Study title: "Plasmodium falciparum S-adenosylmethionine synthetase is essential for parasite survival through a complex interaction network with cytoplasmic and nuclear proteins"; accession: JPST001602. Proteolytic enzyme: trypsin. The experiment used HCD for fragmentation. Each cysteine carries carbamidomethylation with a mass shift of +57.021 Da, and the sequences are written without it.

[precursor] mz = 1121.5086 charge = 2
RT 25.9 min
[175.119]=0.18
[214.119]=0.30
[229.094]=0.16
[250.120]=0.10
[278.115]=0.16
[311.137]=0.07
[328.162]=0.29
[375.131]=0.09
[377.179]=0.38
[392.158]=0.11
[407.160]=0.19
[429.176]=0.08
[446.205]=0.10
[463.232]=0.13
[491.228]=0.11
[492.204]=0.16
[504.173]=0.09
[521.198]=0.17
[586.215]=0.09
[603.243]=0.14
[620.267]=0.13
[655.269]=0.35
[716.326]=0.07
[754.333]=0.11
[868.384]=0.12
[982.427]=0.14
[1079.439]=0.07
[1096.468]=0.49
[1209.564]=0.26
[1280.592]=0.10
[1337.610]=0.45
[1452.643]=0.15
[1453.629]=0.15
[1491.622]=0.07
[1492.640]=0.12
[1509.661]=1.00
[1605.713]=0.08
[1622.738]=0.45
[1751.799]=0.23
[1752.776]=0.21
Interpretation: VNNYEIGDGAINNNVYDSDR (prob. 99%)
Modified residues: none | Chemical formula: C93H140N28O37 | Error: +4.1 ppm | Cleavages seen: 17 of 19 | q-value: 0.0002 | Observed mass: 2241.003 Da | Order taken from the database: V1-N2, S18-D19
Assigned peaks: 175.119 y1; 214.119 b2; 229.094 internal NN; 250.120 internal NY-CO; 278.115 internal NY; 311.137 b3-NH3; 328.162 b3; 377.179 y3; 392.158 internal NNY; 407.160 internal NYE; 463.232 a4; 491.228 b4; 492.204 y4; 521.198 internal NNYE; 603.243 b5-NH3; 620.267 b5; 655.269 y5; 716.326 b6-NH3; 754.333 y6; 868.384 y7; 982.427 y8; 1079.439 y9-NH3; 1096.468 y9; 1209.564 y10; 1280.592 y11; 1337.610 y12; 1452.643 y13; 1492.640 y14-NH3; 1509.661 y14; 1605.713 y15-NH3; 1622.738 y15; 1751.799 y16